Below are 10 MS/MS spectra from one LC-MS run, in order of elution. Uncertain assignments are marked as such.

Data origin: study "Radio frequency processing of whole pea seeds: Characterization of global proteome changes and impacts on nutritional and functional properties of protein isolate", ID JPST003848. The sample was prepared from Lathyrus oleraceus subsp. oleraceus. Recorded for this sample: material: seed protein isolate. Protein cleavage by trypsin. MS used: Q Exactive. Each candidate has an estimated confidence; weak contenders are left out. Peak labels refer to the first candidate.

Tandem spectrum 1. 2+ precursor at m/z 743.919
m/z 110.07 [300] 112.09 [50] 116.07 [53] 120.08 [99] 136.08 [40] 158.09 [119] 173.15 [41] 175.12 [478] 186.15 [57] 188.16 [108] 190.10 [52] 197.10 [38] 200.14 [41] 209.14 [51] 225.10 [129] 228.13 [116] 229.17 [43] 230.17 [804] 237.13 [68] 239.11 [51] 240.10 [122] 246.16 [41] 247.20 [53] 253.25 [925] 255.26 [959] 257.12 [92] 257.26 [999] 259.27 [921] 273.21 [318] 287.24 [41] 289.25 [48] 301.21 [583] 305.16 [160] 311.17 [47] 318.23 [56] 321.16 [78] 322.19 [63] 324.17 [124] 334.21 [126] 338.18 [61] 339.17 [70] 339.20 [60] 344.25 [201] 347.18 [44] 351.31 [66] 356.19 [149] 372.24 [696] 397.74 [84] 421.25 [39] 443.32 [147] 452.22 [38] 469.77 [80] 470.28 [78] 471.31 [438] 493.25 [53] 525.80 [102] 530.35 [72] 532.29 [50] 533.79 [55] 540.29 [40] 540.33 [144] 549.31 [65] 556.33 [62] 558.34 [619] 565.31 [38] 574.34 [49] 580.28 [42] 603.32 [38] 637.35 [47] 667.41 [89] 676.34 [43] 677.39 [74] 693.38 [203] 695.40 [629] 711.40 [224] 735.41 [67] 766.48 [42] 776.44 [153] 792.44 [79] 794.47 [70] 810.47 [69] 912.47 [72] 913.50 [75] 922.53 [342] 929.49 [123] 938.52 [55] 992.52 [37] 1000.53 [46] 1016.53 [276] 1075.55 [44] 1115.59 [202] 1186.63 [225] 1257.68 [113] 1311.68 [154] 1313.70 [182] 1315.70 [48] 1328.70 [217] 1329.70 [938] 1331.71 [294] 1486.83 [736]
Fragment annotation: no ion series assigned
Leading candidate: not identified
Neutral mass: 1485.823 Da

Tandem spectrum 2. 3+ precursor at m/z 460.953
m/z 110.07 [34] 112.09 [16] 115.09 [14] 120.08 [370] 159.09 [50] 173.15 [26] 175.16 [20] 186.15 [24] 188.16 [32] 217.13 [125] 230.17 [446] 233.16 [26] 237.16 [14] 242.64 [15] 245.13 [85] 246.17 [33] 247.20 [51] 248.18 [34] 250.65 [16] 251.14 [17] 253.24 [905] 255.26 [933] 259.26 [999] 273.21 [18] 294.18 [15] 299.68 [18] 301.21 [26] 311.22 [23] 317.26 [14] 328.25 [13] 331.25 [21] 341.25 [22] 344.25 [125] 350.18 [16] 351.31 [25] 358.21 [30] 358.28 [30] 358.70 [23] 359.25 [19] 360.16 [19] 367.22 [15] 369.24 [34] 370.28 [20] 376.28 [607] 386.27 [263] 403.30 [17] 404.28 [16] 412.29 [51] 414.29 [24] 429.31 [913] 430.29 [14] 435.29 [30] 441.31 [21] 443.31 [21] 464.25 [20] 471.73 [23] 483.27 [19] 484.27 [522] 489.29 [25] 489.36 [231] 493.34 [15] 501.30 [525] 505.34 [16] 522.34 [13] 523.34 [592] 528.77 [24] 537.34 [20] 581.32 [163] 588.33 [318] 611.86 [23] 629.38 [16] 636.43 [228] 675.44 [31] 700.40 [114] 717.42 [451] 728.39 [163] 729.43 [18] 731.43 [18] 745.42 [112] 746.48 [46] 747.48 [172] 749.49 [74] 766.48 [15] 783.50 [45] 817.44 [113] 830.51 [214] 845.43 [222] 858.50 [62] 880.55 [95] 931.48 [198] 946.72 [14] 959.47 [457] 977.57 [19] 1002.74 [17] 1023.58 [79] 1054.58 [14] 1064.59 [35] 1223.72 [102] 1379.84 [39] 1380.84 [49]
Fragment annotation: 376.28 = y1+; 523.34 = y2+; 501.30 = b2+; 484.27 = b2-NH3+; 717.42 = a4+; 230.17 = intact tag; 120.08 = immonium F; 386.27 = b1+; 636.43 = y3+; 830.51 = a5+; 581.32 = b3-NH3+; 728.39 = b4-NH3+; 745.42 = b4+; 880.55 = y5+; 858.50 = b5+; 1380.84 = parent+; 783.50 = y4+; 358.21 = int PFL; 358.28 = a1+; 360.16 = int N[Deamidated]PF; 359.25 = y1-NH3+; 299.68 = b3++; 112.09 = immonium R-NH3; 242.64 = b2-NH3++
Leading candidate: [TMT6plex]-RN[Deamidated]PFLFK[TMT6plex]
Confidence in the match: 0.99
Elemental formula: C61[13C]8H107N13[15N]2O14; Calculated mass: 1379.8331 Da; Explained intensity: 40%; Neutral mass: 1379.837 Da

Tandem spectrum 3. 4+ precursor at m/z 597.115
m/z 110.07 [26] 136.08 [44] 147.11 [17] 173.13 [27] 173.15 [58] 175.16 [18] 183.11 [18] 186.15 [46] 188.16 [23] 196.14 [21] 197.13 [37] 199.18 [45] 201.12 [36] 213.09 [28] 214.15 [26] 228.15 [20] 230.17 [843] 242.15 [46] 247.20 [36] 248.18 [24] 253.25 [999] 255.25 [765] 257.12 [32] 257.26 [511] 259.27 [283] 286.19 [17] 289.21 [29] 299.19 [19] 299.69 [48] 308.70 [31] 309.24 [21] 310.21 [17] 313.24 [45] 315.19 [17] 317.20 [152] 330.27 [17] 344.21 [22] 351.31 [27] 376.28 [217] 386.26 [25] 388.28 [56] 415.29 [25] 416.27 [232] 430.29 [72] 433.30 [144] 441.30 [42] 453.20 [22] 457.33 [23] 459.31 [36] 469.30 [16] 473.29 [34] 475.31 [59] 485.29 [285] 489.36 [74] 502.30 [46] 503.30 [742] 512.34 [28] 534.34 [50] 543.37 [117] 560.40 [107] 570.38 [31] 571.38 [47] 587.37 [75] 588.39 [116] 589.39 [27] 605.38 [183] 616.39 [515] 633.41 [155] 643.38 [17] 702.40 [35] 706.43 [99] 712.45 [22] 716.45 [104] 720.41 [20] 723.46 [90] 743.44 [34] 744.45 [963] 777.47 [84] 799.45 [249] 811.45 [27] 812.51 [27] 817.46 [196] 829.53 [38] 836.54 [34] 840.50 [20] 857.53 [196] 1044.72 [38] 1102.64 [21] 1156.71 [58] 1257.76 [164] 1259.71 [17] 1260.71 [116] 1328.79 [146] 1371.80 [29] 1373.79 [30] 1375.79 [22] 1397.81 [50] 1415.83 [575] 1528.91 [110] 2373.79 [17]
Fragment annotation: no ion series assigned
Leading candidate: not identified
Neutral mass: 2384.431 Da

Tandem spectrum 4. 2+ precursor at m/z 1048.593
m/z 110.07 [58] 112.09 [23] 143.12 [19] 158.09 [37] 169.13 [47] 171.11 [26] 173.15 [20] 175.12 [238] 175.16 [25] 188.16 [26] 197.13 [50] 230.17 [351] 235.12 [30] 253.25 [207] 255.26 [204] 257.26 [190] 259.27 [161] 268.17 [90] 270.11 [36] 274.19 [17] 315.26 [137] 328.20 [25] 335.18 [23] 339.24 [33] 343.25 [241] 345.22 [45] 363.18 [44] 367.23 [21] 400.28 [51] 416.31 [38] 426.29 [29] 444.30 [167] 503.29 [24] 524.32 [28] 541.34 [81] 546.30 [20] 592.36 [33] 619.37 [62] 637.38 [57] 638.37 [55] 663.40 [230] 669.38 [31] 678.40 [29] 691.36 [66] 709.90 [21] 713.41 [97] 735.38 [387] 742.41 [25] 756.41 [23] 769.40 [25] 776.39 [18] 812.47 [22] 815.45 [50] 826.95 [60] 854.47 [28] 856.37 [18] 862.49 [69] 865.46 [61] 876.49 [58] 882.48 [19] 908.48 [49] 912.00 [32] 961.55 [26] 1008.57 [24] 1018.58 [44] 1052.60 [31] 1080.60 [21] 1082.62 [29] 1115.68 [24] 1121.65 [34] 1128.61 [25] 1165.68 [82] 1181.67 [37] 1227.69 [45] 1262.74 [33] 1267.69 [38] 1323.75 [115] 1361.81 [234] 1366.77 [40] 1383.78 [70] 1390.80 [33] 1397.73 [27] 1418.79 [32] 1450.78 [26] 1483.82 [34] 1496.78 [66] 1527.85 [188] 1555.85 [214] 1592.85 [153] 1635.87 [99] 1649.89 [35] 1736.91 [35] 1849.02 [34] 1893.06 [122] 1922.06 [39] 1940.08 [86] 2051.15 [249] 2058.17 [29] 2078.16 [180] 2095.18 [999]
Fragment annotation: 735.38 = b5+; 230.17 = intact tag; 343.25 = b1+; 175.12 = y1+; 1361.81 = y13+; 1555.85 = b13+; 1527.85 = a13+; 444.30 = b2+; 315.26 = a1+; 1635.87 = y16-NH3+; 268.17 = int PVA; 541.34 = b3+; 826.95 = b14++; 876.49 = b15++; 110.07 = immonium H; 345.22 = y3+; 363.18 = int PAGH; 1922.06 = b17+; 416.31 = a2+; 158.09 = y1-NH3+; 1736.91 = y17-NH3+; 1262.74 = y12+; 1390.80 = a12+; 912.00 = b16++; 1418.79 = b12+; 1052.60 = a8+; 678.40 = y6+; 426.29 = b2-H2O+; 524.32 = y5-NH3+; 961.55 = b17++; 328.20 = y3-NH3+; 1115.68 = y11+; 112.09 = immonium R-NH3; 367.23 = int PVAV; 1080.60 = b8+; 274.19 = y2+
Leading candidate: [TMT6plex]-LTPGDVFVIPAGHPVAVR with a sodium ion in place of a proton (+21.982 Da); the site is not settled
Confidence in the match: 0.90
Neutral mass: 2095.171 Da

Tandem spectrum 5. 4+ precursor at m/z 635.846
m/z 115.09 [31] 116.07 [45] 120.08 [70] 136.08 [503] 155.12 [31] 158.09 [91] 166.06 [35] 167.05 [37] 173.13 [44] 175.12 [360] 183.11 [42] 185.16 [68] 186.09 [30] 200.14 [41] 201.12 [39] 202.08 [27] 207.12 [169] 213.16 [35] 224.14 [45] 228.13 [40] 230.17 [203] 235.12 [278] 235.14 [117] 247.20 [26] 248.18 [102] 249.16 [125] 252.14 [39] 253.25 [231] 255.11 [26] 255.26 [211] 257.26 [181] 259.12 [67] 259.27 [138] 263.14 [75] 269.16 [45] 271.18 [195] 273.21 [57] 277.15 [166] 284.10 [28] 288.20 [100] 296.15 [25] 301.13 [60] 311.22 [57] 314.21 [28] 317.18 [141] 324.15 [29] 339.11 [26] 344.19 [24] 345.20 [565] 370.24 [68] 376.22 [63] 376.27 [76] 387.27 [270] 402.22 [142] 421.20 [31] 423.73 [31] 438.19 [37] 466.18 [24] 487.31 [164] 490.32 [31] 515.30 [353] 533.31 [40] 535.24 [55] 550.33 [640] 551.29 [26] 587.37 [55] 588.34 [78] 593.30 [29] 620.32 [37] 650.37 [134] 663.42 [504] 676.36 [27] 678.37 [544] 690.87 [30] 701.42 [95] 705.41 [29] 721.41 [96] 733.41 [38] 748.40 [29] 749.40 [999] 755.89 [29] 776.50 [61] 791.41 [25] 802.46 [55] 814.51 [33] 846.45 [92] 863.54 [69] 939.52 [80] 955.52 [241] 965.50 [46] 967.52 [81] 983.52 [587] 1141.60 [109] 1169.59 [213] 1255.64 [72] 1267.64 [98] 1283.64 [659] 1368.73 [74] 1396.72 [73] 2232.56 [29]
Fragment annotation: 550.33 = y4+; 663.42 = y5+; 136.08 = immonium Y; 175.12 = y1+; 387.27 = y3+; 230.17 = intact tag; 271.18 = y2-NH3+; 288.20 = y2+; 158.09 = y1-NH3+; 863.54 = y7+; 370.24 = y3-NH3+; 376.22 = int LYV; 776.50 = y6+; 535.24 = int PHWN; 965.50 = b7+; 533.31 = y4-NH3+; 438.19 = int HWN; 421.20 = int PHW; 314.21 = int SLL
Leading candidate: [TMT6plex]-N[Ammonia-loss]GIYAPHWNINANSLLYVIR
Confidence in the match: 0.15
Lower-ranked matches: [TMT6plex]-NGIYAPHWN[Ammonia-loss]INANSLLYVIR (0.05); [TMT6plex]-NGIYAPHWNIN[Ammonia-loss]ANSLLYVIR (0.05); [TMT6plex]-NGIYAPHWNINAN[Ammonia-loss]SLLYVIR (0.05)
The fragments leave the site open.
Neutral mass: 2539.355 Da

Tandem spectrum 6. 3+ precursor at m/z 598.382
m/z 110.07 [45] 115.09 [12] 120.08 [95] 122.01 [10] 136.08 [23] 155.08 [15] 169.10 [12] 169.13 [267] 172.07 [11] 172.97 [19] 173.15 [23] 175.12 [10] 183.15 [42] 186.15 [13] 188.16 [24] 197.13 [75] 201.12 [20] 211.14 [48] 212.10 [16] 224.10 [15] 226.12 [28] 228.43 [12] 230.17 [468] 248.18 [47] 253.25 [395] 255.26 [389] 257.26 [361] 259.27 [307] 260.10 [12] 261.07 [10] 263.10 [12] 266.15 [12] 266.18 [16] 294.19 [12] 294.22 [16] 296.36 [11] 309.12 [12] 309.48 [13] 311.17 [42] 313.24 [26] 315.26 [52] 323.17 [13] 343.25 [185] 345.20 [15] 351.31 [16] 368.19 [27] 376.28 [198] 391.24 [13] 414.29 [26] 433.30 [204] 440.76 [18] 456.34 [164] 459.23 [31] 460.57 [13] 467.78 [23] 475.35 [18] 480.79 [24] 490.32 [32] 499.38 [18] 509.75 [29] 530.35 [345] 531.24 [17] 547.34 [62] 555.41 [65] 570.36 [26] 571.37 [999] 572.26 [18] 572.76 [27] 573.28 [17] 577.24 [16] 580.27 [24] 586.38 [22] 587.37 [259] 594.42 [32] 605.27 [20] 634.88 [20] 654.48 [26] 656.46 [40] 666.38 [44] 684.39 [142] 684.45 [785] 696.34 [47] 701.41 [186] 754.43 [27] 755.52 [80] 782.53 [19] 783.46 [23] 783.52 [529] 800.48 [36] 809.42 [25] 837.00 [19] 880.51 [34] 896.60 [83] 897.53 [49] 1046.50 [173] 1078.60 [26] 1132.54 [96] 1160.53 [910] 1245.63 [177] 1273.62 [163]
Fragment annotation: no ion series assigned
Leading candidate: unidentified
Neutral mass: 1792.124 Da

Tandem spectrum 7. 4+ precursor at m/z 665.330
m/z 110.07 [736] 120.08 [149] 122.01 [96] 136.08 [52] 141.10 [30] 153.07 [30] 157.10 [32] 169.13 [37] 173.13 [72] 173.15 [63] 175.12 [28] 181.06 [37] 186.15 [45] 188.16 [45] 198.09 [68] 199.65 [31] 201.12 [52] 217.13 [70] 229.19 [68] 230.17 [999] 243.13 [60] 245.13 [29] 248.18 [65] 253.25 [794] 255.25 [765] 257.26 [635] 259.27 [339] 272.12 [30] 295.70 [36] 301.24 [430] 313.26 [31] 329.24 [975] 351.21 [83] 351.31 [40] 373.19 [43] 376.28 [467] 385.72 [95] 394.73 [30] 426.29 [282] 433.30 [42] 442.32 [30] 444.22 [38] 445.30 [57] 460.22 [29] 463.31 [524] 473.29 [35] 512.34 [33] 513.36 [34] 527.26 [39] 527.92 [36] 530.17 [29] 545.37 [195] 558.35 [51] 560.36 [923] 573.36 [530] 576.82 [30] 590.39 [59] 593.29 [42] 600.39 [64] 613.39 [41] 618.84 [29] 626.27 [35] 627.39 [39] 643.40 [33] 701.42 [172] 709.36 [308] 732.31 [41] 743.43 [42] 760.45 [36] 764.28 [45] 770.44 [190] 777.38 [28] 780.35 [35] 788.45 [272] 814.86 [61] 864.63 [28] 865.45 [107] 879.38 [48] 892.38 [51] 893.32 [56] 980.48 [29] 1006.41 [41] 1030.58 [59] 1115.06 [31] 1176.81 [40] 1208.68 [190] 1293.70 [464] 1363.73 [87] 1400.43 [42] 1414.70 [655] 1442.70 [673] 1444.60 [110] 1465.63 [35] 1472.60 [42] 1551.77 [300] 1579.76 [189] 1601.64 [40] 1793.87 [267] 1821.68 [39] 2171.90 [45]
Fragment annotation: no ion series assigned
Leading candidate: no confident match
Neutral mass: 2657.291 Da

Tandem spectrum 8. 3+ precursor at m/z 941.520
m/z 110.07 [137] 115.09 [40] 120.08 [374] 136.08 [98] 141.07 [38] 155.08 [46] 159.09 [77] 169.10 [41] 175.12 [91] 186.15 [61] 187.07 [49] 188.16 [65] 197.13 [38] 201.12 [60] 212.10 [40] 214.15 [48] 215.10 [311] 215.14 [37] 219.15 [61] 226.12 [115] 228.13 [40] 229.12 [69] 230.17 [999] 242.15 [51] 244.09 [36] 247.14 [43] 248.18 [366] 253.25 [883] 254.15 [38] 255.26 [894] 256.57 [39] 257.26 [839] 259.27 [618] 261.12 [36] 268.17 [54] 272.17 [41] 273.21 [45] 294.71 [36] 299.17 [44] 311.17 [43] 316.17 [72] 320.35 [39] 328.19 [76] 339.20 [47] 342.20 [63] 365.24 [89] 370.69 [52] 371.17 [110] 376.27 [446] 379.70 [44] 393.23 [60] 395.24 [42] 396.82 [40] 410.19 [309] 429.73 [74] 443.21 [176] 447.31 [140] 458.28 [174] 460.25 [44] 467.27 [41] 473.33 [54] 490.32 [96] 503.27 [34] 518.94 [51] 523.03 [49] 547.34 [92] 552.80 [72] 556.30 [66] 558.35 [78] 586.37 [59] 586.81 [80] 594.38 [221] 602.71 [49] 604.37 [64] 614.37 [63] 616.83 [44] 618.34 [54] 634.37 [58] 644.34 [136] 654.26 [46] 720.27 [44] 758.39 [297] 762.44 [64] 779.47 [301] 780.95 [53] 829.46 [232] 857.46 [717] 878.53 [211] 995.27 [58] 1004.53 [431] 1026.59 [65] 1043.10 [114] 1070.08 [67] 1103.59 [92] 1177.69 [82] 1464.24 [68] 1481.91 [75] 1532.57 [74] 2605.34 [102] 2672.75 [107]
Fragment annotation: 230.17 = intact tag; 857.46 = b5+; 376.27 = y1+; 1004.53 = b6+; 120.08 = immonium F; 779.47 = y5+; 758.39 = b4+; 829.46 = a5+; 594.38 = y3+; 878.53 = y6+; 458.28 = b1+; 447.31 = y2+; 644.34 = b3+; 1103.59 = b7+; 586.81 = b8-H2O++; 762.44 = y5-NH3+; 370.69 = b4-H2O++; 299.17 = int GQL; 460.25 = int NVFV; 379.70 = b4++; 228.13 = int GAV
Leading candidate: [TMT6plex]-K[Succinyl]GENVFVSAASGAVGQLVGQFAK[TMT6plex]
Confidence in the match: 0.90
Elemental formula: C121[13C]8H206N30[15N]2O38; Calculated mass: 2821.5380 Da; Explained intensity: 37%; Neutral mass: 2821.538 Da

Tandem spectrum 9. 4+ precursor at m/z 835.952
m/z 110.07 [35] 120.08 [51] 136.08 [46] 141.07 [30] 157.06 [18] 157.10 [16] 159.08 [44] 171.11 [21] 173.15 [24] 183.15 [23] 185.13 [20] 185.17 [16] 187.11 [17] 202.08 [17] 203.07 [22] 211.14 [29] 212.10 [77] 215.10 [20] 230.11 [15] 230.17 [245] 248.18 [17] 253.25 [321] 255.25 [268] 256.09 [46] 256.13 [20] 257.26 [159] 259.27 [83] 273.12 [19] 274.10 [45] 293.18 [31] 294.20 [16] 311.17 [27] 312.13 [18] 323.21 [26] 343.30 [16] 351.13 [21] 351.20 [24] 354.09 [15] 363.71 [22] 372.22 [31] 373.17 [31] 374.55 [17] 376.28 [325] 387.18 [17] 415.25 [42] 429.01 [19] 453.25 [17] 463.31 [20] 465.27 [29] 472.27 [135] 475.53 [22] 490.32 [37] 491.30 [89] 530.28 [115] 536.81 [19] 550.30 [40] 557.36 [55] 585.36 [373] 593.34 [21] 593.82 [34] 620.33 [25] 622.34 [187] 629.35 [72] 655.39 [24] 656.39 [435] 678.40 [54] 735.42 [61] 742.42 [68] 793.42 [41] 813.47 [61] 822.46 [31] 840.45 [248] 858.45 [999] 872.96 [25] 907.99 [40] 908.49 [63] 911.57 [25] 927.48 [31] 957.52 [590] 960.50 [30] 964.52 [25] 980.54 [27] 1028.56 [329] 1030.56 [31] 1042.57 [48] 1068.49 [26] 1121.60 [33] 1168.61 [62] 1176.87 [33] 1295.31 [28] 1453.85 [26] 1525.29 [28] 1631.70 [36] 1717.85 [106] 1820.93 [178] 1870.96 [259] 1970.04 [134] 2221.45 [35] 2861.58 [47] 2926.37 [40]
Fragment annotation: no ion series assigned
Leading candidate: no confident match
Neutral mass: 3339.779 Da

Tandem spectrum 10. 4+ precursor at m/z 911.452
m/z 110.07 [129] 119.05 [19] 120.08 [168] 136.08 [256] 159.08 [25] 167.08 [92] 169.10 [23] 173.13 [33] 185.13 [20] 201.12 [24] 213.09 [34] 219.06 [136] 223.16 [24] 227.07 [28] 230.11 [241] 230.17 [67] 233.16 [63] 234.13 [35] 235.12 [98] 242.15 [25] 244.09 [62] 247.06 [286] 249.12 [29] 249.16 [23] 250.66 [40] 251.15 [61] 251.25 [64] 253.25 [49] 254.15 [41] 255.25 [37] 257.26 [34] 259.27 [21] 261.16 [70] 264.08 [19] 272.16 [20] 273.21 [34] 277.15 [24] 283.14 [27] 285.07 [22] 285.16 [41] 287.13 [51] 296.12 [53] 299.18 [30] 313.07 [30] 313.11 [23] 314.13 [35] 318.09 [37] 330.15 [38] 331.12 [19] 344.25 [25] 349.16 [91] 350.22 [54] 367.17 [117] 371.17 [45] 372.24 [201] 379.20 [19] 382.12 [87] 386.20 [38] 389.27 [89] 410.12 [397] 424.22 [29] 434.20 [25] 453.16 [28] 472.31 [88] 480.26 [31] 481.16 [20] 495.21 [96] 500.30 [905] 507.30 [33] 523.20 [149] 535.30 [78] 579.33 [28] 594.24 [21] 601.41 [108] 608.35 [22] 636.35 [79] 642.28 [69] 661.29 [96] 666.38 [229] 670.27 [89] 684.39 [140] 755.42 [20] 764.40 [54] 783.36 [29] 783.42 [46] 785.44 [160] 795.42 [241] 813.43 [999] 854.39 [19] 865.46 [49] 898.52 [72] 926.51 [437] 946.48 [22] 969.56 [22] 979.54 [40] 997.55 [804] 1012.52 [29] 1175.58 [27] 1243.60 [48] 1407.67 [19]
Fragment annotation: 813.43 = b6+; 500.30 = b3+; 997.55 = b8+; 926.51 = b7+; 410.12 = int PC[+45.9877]Y; 247.06 = int PC[+45.9877]; 136.08 = immonium Y; 795.42 = b6-H2O+; 230.11 = y2+; 666.38 = b5-H2O+; 372.24 = b2+; 120.08 = immonium F; 785.44 = a6+; 523.20 = int PC[+45.9877]YL; 684.39 = b5+; 219.06 = int PC[+45.9877]-CO; 110.07 = immonium H; 367.17 = y3+; 235.12 = int HP; 349.16 = y3-H2O+; 670.27 = int PC[+45.9877]YLF; 472.31 = a3+; 898.52 = a7+; 261.16 = int LF; 230.17 = intact tag; 233.16 = int LF-CO; 244.09 = int QD; 251.15 = int LH; 350.22 = int VLH; 764.40 = y7+; 296.12 = int PSE-H2O; 287.13 = int TGQ; 865.46 = y8+; 1243.60 = b10+; 254.15 = int LAS-H2O; 285.16 = int GQV; 979.54 = b8-H2O+; 386.20 = int TGQV; 318.09 = int APC[+45.9877]; 314.13 = int PSE; 213.09 = y2-NH3+; 273.21 = a1+; 173.13 = int SL-CO; 480.26 = y4+; 313.07 = int C[+45.9877]Y; 249.12 = int FT; 783.36 = int PC[+45.9877]YLFL; 1012.52 = y9+; 424.22 = y8-H2O++; 579.33 = y5+; 453.16 = int DSSY; 1175.58 = y10+; 159.08 = int AS; 242.15 = int LQ; 344.25 = a2+; 434.20 = int FTGQ; 277.15 = int YL; 201.12 = int SL; 223.16 = int LH-CO; 249.16 = int YL-CO; 169.10 = int AP; 313.11 = int QDS-H2O; 969.56 = a8+; 285.07 = int C[+45.9877]Y-CO; 481.16 = int APC[+45.9877]Y; 272.16 = int LAS; 185.13 = int IA; 331.12 = int QDS
Leading candidate: [+229.1629]-AAQPSEIAPC[+45.9877]YLFLASLQDSSYFTGQVLHPN
Confidence in the match: 0.90
Source protein: NADPH-dependent aldehyde reductase 1 (KIW84_040221, A0A9D4X4R2); Residues: 256-286; Taxon: Pisum sativum; Neutral mass: 3641.779 Da